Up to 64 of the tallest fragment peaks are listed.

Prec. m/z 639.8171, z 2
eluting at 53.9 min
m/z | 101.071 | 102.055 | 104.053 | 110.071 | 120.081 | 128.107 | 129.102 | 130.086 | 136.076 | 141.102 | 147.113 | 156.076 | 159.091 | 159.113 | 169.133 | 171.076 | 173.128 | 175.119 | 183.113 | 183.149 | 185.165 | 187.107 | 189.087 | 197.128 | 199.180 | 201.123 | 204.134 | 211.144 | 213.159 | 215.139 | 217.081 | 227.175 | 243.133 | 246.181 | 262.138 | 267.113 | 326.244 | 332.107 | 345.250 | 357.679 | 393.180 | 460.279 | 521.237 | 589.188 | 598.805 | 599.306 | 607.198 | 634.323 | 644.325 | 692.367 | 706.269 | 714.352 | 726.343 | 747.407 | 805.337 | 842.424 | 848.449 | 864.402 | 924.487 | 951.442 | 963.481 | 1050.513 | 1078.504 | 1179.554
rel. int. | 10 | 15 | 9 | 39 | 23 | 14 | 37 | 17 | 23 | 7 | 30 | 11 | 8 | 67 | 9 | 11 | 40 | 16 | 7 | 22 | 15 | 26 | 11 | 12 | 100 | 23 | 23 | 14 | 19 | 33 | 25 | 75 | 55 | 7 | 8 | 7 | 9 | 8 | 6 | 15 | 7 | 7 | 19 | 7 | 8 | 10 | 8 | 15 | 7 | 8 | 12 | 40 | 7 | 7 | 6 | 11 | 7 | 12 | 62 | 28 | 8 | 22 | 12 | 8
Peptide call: VTDDTLLGAMDK, 99%
Formula: C53H91N13O21S; Calculated monoisotopic mass: 1277.6173 Da; Precursor error: +1.8 ppm; Protein: Unconventional myosin ID (Myo31DF, Q23978); Location: 461-472; Taxon: Drosophila melanogaster; Order not fixed by the main ion series: G8-A9
Peak annotations:
147.113	y1
262.138	y2
393.180	y3
521.237	y5
634.323	y6
747.407	y7
848.449	y8
963.481	y9
1078.504	y10
1179.554	y11
201.123	b2
129.102	y1-H2O
130.086	y1-NH3
183.113	b2-H2O
173.128	a2
104.053	immonium M

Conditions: The sample was obtained from Drosophila melanogaster. Peptides were generated by digestion with trypsin. Instrument: Q Exactive; fragmentation: HCD.